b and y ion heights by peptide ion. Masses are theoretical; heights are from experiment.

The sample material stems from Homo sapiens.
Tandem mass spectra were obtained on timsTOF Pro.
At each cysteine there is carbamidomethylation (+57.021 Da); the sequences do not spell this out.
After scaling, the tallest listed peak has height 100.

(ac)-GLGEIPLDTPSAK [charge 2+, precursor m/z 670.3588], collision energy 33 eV
{270.145, 100} "b3"
{731.393, 51} "y7"
{837.435, 55} "b8"
{1035.536, 43} "b10"
{1070.573, 46} "y10"

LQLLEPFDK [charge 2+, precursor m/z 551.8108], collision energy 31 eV
{242.150, 27} "b2"
{262.140, 31} "y2"
{355.234, 29} "b3"
{409.208, 20} "y3"
{468.318, 19} "b4"
{506.261, 100} "y4"
{597.361, 14} "b5"
{635.304, 34} "y5"
{748.388, 44} "y6"
{861.472, 78} "y7"
{989.530, 13} "y8"

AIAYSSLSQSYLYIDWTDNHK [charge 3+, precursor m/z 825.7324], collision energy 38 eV
{419.229, 59} "b4"
{614.289, 44} "y5"
{706.377, 100} "b7"
{734.349, 66} "y11(2+)"
{777.865, 74} "y12(2+)"
{800.369, 92} "y6"
{885.410, 89} "y14(2+)"
{915.396, 60} "y7"
{985.468, 37} "y16(2+)"
{1028.480, 45} "y8"
{1028.984, 89} "y17(2+)"
{1146.034, 87} "y19(2+)"
{1191.543, 61} "y9"
{1304.627, 33} "y10"

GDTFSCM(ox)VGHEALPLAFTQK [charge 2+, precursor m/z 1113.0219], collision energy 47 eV
{376.219, 67} "y3"
{523.287, 100} "y4"
{594.325, 68} "y5"
{707.409, 68} "y6"
{804.461, 79} "y7"
{914.338, 10} "b8"
{917.545, 46} "y8"
{971.360, 62} "b9"
{1108.419, 43} "b10"
{1117.625, 67} "y10"
{1237.461, 75} "b11"
{1308.498, 59} "b12"
{1421.582, 62} "b13"

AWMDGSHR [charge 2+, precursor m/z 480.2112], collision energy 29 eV
{258.124, 36} "b2"
{312.178, 18} "y2"
{456.231, 100} "y4"
{571.258, 86} "y5"
{702.299, 59} "y6"
{888.378, 62} "y7"

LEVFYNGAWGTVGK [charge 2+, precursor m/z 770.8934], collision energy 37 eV
{204.134, 56} "y2"
{243.134, 100} "b2"
{303.203, 29} "y3"
{342.202, 40} "b3"
{404.250, 41} "y4"
{461.272, 67} "y5"
{489.271, 37} "b4"
{647.351, 60} "y6"
{652.334, 23} "b5"
{718.388, 30} "y7"
{766.377, 28} "b6"
{775.410, 70} "y8"
{823.398, 18} "b7"
{889.453, 59} "y9"
{1052.516, 56} "y10"
{1080.515, 39} "b9"
{1137.536, 34} "b10"
{1199.584, 51} "y11"
{1298.653, 52} "y12"
{1427.695, 28} "y13"

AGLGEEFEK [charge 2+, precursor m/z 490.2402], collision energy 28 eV
{242.150, 28} "b3"
{276.155, 40} "y2"
{423.224, 25} "y3"
{552.266, 23} "y4"
{681.309, 32} "y5"
{738.330, 100} "y6"
{851.415, 30} "y7"
{908.436, 35} "y8"

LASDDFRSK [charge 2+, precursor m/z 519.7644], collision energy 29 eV
{272.160, 50} "b3"
{652.341, 42} "y5"
{767.368, 43} "y6"
{854.400, 100} "y7"
{925.437, 100} "y8"